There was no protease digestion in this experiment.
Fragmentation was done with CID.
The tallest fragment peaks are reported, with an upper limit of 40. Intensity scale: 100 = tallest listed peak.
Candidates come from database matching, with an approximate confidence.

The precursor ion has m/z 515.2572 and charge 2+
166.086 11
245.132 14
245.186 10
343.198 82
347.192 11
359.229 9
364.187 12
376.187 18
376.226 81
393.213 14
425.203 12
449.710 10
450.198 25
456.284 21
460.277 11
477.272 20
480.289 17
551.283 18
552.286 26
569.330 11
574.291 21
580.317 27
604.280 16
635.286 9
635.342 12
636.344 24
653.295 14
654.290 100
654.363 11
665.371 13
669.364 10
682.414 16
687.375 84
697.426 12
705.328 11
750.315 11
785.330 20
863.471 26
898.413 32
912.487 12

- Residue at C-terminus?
  L/I, that is, leucine or isoleucine.

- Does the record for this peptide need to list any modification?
  No, none to report.

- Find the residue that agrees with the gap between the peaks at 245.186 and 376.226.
  It works out to 131.040, which fits methionine (M) (residue mass 131.040).

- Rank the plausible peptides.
  SYAQGFMLL
Assignment confidence: 99%
Alternative assignments: none close

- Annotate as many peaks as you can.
  - y2+, 245.186
- y3+, 376.226
- y5+, 580.317
- b4+, 450.198
- b6+, 654.290
- b7+, 785.330
- b8+, 898.413
Probably mixed in: SYLIGTNLF (2+, m/z 514.28): y1+ 166.086, b3+ 364.187, y3+ 393.213, b4+ 477.272, y5+ 551.283, b6+ 635.342